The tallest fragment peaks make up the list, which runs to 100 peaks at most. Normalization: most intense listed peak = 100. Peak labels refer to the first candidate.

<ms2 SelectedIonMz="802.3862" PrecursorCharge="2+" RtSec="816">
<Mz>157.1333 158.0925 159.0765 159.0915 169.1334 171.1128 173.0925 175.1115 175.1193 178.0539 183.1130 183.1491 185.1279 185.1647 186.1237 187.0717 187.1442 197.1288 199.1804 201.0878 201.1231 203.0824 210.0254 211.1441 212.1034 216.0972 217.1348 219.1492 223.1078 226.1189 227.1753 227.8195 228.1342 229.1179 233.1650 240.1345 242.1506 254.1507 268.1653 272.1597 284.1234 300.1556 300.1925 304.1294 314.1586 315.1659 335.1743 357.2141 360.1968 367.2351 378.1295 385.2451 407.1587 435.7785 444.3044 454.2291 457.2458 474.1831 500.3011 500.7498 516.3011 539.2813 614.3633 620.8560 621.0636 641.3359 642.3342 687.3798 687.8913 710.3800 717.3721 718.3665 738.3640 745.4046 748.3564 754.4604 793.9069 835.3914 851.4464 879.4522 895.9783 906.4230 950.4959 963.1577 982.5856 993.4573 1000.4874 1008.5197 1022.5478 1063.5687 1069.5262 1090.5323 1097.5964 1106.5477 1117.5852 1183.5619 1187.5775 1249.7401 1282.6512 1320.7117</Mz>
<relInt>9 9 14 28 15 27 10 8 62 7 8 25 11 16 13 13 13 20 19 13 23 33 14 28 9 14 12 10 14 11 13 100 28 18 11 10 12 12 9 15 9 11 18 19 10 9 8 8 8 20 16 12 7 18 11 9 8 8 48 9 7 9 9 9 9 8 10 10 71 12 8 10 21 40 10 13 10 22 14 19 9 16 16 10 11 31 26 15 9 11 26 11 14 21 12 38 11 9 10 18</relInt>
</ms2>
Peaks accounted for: 175.12 (y1), 1183.56 (y10), 1069.53 (y9), 738.36 (y6), 304.13 (b3-H2O), 851.45 (y7), 1282.65 (y11), 158.09 (y1-NH3)
Assignment: SSFVNSMITSIMMR, probability 90%
PTMs: none | Monoisotopic mass: 1602.7568 Da | Matched intensity: 12% | Cleavages seen: 6 of 13 | Precursor neutral mass: 1602.758 Da

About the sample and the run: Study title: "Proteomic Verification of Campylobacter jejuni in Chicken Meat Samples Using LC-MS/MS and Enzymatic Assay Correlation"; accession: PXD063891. Sample conditions: material: bacterial colonies isolated from retail chicken meat; medium: selective agar, microaerobic, 37 °C; extract: whole-cell lysate, in-gel trypsin digest. For digestion, trypsin was used. For these measurements the instrument was Orbitrap Exploris 240.